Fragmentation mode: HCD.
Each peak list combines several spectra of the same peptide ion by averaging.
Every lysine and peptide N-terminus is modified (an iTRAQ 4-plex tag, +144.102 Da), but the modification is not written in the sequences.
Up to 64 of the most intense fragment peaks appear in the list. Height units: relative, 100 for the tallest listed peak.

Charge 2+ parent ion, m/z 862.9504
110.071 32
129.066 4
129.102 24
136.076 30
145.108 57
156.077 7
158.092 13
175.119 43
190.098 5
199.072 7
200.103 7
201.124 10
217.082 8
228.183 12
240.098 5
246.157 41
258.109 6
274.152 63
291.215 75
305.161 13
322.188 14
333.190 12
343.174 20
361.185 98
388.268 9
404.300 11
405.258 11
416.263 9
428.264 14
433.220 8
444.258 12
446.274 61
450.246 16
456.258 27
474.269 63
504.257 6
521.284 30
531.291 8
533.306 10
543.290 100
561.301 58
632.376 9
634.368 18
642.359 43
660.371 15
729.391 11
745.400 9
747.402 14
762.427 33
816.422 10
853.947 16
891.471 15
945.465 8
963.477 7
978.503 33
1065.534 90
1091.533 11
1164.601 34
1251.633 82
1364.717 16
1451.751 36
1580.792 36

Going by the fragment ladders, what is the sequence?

Given a precursor m/z of 862.9504 and a charge of 2+, the neutral mass equals 1723.886 Da.

Beginning at water plus a proton (19.018), read the y ions from the C-terminus:
y1 175.119: +156.101 = R
y2 322.188: +147.069 = F
y3 450.246: +128.058 = Q
y4 521.284: +71.038 = A
y5 634.368: +113.084 = L/I
y6 762.427: +128.059 = Q
y7 891.471: +129.044 = E
y8 978.503: +87.032 = S
y9 1065.534: +87.031 = S
y10 1164.601: +99.067 = V
y11 1251.633: +87.032 = S
y12 1364.717: +113.084 = L/I
y13 1451.751: +87.034 = S
End of the y ladder to MH+: 273.14 = E with the terminal +144.10

The b series goes from the N-terminus, and its starting value is a proton (1.007):
b1 274.152: +273.145 = E with the terminal +144.10
b2 361.185: +87.033 = S
b3 474.269: +113.084 = L/I
b4 561.301: +87.032 = S
b5 660.371: +99.070 = V
b6 747.402: +87.031 = S
b8 963.477: +216.075 = a gap, perhaps C + L/I, or D + T, or E + S
b9 1091.533: +128.056 = Q

The assignment is ESISVSSEQLAQFR, and calculation gives its mass as 1723.886 Da. The masses do not tell L from I, so that choice is not read from the ladders.

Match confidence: 99%
What each peak is: 145.108 is tag ion | 158.092 is y1-NH3 | 175.119 is y1 | 199.072 is internal SE-H2O | 200.103 is internal AQ | 201.124 is internal SI | 217.082 is internal SE | 240.098 is internal EQ-H2O | 246.157 is a1 | 258.109 is internal EQ | 274.152 is b1 | 305.161 is y2-NH3 | 322.188 is y2 | 333.190 is a2 | 343.174 is b2-H2O | 361.185 is b2 | 433.220 is y3-NH3 | 446.274 is a3 | 450.246 is y3 | 456.258 is b3-H2O | 474.269 is b3 | 504.257 is y4-NH3 | 521.284 is y4 | 533.306 is a4 | 543.290 is b4-H2O | 561.301 is b4 | 632.376 is a5 | 634.368 is y5 | 642.359 is b5-H2O | 660.371 is b5 | 729.391 is b6-H2O | 745.400 is y6-NH3 | 747.402 is b6 | 762.427 is y6 | 816.422 is b7-H2O | 853.947 is prec-H2O^2 | 891.471 is y7 | 945.465 is b8-H2O | 963.477 is b8 | 978.503 is y8 | 1065.534 is y9 | 1091.533 is b9 | 1164.601 is y10 | 1251.633 is y11 | 1364.717 is y12 | 1451.751 is y13